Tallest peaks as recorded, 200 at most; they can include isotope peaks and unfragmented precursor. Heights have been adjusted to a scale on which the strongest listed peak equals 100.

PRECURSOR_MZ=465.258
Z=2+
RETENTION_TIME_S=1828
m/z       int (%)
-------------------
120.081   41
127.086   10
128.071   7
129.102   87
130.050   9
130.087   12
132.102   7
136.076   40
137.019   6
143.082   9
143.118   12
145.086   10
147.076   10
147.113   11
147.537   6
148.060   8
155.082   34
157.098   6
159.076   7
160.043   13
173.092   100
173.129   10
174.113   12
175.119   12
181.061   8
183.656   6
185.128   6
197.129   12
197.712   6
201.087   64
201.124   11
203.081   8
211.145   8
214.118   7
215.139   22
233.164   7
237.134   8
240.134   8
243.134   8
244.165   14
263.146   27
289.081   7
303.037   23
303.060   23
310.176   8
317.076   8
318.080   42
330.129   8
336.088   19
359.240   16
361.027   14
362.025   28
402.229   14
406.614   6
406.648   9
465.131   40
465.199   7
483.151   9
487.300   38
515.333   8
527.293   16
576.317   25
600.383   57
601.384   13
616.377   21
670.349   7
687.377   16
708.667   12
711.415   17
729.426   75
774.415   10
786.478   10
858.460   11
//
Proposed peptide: AEELRAQL (high)
Mods: none
Calculated monoisotopic mass: 928.4978 Da
Matched intensity: 30%
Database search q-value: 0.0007
Protein match: Myosin-14 (MYH14, Q7Z406)
Organism: Homo sapiens
Peak identities:
- a2, 173.092
- y6, 729.426
- b2, 201.087
- y5, 600.383
- y4, 487.300
- y6-H2O, 711.415
- y5+i, 601.384
- b3, 330.129
- y2-NH3, 243.134
- y1, 132.102
- b6, 670.349

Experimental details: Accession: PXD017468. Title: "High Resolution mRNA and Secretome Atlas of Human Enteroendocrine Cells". The material is from Homo sapiens. Sample details: material: organoid conditioned medium; treatment: forskolin; dose: 10 µM; time: 24 h secretion after 5 days differentiation; extract: 10 kDa filtrate, endogenous peptides. Digested with trypsin. Acquired on Q Exactive HF with HCD.